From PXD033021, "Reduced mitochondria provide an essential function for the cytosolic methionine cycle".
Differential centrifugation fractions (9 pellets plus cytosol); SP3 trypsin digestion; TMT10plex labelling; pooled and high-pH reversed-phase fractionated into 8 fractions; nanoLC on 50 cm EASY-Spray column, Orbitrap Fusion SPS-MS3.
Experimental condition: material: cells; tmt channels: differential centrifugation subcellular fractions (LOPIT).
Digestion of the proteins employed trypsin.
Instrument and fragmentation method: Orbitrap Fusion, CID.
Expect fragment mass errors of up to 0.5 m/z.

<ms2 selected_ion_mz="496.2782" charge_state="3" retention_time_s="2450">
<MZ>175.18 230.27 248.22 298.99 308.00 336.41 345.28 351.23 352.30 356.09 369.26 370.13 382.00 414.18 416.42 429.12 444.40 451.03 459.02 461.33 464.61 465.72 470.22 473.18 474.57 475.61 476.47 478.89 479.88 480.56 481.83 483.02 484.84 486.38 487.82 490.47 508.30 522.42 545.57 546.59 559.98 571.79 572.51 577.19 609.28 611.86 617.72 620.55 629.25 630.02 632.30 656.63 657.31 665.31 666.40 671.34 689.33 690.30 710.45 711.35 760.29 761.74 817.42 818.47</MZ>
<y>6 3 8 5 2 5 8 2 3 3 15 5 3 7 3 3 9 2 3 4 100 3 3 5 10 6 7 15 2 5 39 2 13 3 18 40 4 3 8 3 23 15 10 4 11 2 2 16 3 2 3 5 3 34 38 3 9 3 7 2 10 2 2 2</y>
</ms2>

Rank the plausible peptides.
[+229.1629]-DVTSGATTRPPR
Confidence: 99%
Lower-ranked matches: none close

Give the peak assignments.
175.18 y1, 345.28 b1, 369.26 y3, 370.13 y3 isotope, 416.42 a2, 444.40 b2, 481.83 b8++, 490.47 p-H2O+++, 522.42 y10++, 545.57 b3, 546.59 b3 isotope, 559.98 b9++, 571.79 y11++, 609.28 y5-NH3, 632.30 b4, 689.33 b5, 690.30 b5 isotope, 760.29 b6

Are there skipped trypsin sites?
No site was missed.

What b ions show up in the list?
b1, b2, b3, b4, b5, b6, b8 and b9.